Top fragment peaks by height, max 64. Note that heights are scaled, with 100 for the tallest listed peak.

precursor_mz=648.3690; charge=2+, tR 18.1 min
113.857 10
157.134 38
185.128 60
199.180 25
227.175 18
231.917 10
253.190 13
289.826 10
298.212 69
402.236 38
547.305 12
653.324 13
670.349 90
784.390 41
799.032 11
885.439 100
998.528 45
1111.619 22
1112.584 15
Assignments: y4 402.236, y7 670.349, y8 784.390, y9 885.439, y10 998.528, y11 1111.619, b2 185.128, b3 298.212, y7-NH3 653.324, y11-H2O(2+) 547.305, a2 157.134, internal-IL-CO 199.180, internal-IL 227.175
Best hit: AILITNPGNPTGK [very high]
Modifications: none
Backbone bonds with an ion: 6 of 12
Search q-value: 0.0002
Taxon: Eubacterium maltosivorans
Neutral mass: 1294.723 Da
Residues the ladder does not order: A1-I2, P7-N9, P10-K13

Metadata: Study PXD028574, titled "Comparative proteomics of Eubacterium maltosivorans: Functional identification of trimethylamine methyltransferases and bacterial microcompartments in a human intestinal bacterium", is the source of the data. Sampled organism(s): Eubacterium maltosivorans. Conditions of this sample: material: cells; medium: basal medium with 2.5 g/L peptone and 2.5 g/L yeast extract; time: late exponential phase. Digestion: trypsin. Fragment spectra were generated by HCD and measured on Orbitrap Exploris 480.